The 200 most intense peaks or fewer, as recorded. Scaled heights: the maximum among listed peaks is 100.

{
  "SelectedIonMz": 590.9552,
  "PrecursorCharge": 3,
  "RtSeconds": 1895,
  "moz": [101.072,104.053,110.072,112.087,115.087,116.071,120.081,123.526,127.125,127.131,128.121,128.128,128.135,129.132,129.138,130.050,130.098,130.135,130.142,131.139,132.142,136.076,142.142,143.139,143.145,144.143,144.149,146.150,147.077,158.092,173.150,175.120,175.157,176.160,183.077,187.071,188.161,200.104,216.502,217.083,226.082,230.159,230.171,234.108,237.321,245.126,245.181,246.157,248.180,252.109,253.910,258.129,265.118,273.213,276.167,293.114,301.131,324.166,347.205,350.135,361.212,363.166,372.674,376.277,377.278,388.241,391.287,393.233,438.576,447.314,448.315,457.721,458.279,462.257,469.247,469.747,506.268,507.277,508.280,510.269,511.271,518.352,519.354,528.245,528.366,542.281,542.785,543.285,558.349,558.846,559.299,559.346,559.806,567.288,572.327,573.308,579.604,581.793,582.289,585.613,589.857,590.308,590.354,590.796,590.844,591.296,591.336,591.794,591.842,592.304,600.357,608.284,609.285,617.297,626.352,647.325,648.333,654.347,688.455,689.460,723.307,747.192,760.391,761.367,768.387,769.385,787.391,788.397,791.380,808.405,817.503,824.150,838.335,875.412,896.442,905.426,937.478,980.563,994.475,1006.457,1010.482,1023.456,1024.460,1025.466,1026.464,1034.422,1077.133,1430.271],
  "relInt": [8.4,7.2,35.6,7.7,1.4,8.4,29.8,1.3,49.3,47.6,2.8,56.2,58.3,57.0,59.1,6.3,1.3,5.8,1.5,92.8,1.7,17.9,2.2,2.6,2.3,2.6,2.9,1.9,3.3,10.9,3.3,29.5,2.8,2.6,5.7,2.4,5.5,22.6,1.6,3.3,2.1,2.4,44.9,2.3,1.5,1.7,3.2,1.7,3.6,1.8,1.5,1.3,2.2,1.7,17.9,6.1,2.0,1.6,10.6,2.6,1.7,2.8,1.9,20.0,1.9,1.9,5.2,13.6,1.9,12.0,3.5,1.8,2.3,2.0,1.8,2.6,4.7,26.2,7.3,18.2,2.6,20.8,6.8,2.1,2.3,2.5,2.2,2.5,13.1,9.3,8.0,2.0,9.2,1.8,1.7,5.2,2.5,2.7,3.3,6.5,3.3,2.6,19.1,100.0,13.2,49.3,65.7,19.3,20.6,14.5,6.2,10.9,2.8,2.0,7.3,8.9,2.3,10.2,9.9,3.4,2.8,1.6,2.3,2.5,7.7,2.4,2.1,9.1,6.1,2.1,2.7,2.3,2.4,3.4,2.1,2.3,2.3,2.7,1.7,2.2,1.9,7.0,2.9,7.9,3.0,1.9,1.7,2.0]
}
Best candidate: (+229.16)-YNFNQNNHYATR
Posterior probability: 99%
Runners-up: none
Chemical formula: C75[13C]4H112N23[15N]O23; Calculated mass: 1769.8437 Da; Precursor mass error: +0.1 ppm; Matched intensity: 51%; Bonds covered: 11 of 11; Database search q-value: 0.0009; Order taken from the database: none
Ions assigned:
y1: 175.120
y2: 276.167
y3: 347.205
y4: 510.269
y5: 647.325
y5²⁺: 324.166
y6: 761.367
y7: 875.412
b1: 393.233
b2: 507.277
b3: 654.347
b4: 768.387
b5: 896.442
b6: 1010.482
y1-NH3: 158.092
y6-NH3²⁺: 372.674
a3: 626.352
Imm-Q: 101.072
Imm-H: 110.072
Imm-R-NH3: 112.087
Imm-F: 120.081
Imm-Y: 136.076
intact tag: 230.171
tag reporter: 127.125
tag reporter: 127.131
tag reporter: 128.128
tag reporter: 128.135
tag reporter: 129.132
tag reporter: 129.138
tag reporter: 130.135
tag reporter: 130.142
tag reporter: 131.139
tag reporter M+1: 132.142
b2 M+1: 508.280
y4 M+1: 511.271
y5 M+1: 648.333
b4 M+1: 769.385

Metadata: Taxon: Oreochromis niloticus niloticus. Experimental condition: fraction: 5. The peptides result from digestion with trypsin. The instrument was Q Exactive, and the fragmentation method was HCD.